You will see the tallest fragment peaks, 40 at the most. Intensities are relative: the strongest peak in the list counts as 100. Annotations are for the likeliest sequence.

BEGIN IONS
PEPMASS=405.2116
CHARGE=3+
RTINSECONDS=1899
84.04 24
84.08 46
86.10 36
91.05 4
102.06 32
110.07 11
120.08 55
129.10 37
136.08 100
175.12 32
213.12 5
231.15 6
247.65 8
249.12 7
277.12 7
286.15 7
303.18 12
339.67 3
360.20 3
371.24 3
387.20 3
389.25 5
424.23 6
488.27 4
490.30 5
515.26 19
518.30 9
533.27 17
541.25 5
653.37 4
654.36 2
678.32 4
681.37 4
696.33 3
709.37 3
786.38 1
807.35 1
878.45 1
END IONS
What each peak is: y1 +R (175.12) | y2 +Q (303.18) | y4 +ET (533.27) | y5 +Y (696.33) | b3 +KIF (389.25) | b4 +E (518.30) | b5 +Y (681.37) | y2-NH3 (286.15) | y3-NH3 (387.20) | y4-H2O (515.26) | y5-H2O (678.32) | y5-H2O++ (339.67) | y6-H2O (807.35) | b3-H2O (371.24) | a4 (490.30) | a5 (653.37) | int(FE-CO) (249.12) | int(FE) (277.12) | immonium E-H2O (84.04) | immonium K-NH3 (84.08) | immonium L/I (86.10) | immonium E (102.06) | immonium F (120.08) | immonium Y (136.08)
Rank 1: KIFEYETQR (prob. 0.99)
Modified residues: none
Chemical formula: C55H84N14O17
Monoisotopic mass: 1212.6139 Da
Mass error: -0.8 ppm
Intensity explained: 82%
Bond coverage: 5 of 8
Observed mass: 1212.613 Da

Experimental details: Source organism: Mus musculus. Sample details: material: nuclear extract; extract: GFP-trap immunoprecipitate. Proteolytic enzyme: trypsin. Fragmentation was carried out by HCD, with Q Exactive HF-X as the instrument.